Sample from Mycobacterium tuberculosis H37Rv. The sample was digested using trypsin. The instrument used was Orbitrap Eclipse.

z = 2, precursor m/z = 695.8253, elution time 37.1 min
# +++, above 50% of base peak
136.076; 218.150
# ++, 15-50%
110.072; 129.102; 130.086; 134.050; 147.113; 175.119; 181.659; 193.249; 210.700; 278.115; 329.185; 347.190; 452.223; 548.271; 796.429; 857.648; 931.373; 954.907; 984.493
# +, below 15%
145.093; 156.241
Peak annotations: 110.07: H immonium | 129.10: y1-18 | 130.09: y1-17 | 136.08: Y immonium | 147.11: y1 | 218.15: y2 | 278.12: b2 | 329.19: y3-18 | 347.19: y3 | 548.27: y10-18^2 | 796.43: y7 | 931.37: b8 | 984.49: y9
Best hit: YNEGMHQAIEAK (prob. 99%)
Chemical formula: C59H91N17O20S
Intensity explained: 69%
Backbone bonds with an ion: 7 of 11
Measured neutral mass: 1389.636 Da
Order taken from the database: Y1-N2, G4-M5, H6-A8